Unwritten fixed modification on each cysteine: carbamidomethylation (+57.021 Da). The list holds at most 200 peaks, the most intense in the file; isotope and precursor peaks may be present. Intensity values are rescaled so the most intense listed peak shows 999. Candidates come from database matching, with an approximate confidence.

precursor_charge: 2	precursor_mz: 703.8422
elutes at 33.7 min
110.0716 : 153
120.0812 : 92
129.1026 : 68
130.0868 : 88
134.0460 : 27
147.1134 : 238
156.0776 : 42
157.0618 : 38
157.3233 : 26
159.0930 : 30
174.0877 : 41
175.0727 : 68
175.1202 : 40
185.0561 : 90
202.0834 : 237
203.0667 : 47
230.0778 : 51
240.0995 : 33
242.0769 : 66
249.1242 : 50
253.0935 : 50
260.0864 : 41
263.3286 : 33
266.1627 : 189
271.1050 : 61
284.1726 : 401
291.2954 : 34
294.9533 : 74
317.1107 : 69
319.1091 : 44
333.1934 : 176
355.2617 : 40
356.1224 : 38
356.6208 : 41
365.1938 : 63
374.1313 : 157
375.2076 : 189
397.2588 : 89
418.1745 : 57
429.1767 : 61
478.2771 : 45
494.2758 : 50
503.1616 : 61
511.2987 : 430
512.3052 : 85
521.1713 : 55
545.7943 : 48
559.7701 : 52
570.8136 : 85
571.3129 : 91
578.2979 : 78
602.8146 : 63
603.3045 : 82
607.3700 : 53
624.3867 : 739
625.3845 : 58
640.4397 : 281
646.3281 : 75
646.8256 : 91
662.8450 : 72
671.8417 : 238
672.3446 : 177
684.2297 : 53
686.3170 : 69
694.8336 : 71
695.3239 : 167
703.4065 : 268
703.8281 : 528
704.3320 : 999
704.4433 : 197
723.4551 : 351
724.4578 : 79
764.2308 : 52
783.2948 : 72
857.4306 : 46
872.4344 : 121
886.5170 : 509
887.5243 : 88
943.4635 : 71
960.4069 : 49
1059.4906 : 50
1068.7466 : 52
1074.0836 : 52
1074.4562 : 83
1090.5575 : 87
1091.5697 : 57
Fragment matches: [(110.07, "H immonium"), (129.10, "y1-H2O"), (130.09, "y1-NH3"), (147.11, "y1"), (175.07, "a2"), (185.06, "b2-H2O"), (202.08, "int. SGG"), (203.07, "b2"), (242.08, "b3-H2O"), (260.09, "b3"), (266.16, "y2-H2O"), (284.17, "y2"), (317.11, "b4"), (319.11, "int. GGGM(+15.99)"), (356.12, "b5-H2O"), (365.19, "int. NLH"), (374.13, "b5"), (397.26, "y3"), (478.28, "int. INLH"), (494.28, "y4-NH3"), (503.16, "b6-H2O"), (511.30, "y4"), (512.31, "y4 13C"), (521.17, "b6"), (545.79, "y9²⁺"), (570.81, "y11-CH4SO²⁺"), (571.31, "y11-CH4SO²⁺ 13C"), (602.81, "y11²⁺"), (624.39, "y5"), (625.38, "y5 13C"), (646.33, "y12²⁺"), (646.83, "y12²⁺ 13C"), (671.84, "parent-CH4SO²⁺"), (672.34, "parent-CH4SO²⁺ 13C"), (684.23, "b7"), (694.83, "parent-H2O²⁺"), (695.32, "parent-NH3²⁺"), (723.46, "y6"), (724.46, "y6 13C"), (783.29, "b8"), (886.52, "y7"), (887.52, "y7 13C"), (1090.56, "y9"), (1091.57, "y9 13C")]
Best candidate: DSGGGM(+15.99)YVINLHK
Confidence: secure
PTMs: oxidation on M6
Chemical formula: C60H95N17O20S
Calculated mass: 1405.6660 Da
Precursor mass error: +2.7 ppm
Bonds covered: 12 of 12
Precursor neutral mass: 1405.670 Da
Stretches of unproven order: none

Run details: The biological material was derived from Homo sapiens. For these spectra the fragmentation method was HCD.